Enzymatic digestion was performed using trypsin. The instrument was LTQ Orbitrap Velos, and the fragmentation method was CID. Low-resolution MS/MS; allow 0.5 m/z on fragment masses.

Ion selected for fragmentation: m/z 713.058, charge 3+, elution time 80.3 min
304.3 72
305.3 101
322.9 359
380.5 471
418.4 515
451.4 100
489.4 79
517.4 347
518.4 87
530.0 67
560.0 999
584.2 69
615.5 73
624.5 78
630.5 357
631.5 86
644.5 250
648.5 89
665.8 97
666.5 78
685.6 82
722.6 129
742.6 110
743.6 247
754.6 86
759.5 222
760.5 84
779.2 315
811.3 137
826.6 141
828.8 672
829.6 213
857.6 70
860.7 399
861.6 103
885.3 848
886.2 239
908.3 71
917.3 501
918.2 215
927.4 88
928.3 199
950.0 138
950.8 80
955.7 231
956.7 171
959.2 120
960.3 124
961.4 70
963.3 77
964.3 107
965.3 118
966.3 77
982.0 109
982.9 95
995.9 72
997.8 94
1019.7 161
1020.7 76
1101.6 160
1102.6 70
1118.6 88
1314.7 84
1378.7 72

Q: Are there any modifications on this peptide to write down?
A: Yes, report an iTRAQ 8-plex tag on the N-terminus and oxidation on M5.

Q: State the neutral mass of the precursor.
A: (m/z − 1.00728) × 3 = 2136.152 Da.

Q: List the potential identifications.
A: (+304.21)-LVILM(+15.99)EPFDDALRER, near certain, 99%

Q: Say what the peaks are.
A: y2 at 304.3, y5++ at 322.9, y6++ at 380.5, b1 at 418.4, a2 at 489.4, b2 at 517.4, b2 M+1 at 518.4, y9++ at 560.0, y10-H2O++ at 615.5, y10++ at 624.5, b3 at 630.5, b3 M+1 at 631.5, y5 at 644.5, b4 at 743.6, y12++ at 754.6, y6 at 759.5, y6 M+1 at 760.5, y13++ at 811.3, y7-NH3 at 857.6, y14++ at 860.7, b13++ at 917.3, b14++ at 982.0, b6 at 1019.7, b6 M+1 at 1020.7, y9-NH3 at 1101.6, y9-NH3 M+1 at 1102.6, y9 at 1118.6, b9 at 1378.7

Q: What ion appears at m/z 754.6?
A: Identity of m/z 754.6: y12++ - the last 12 residues (LMEPFDDALRER), charge 2+.

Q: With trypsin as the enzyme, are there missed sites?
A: The sequence shows 1: after R13.

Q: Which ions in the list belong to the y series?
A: y2, y5, y6, y9, y10, y12, y13 and y14.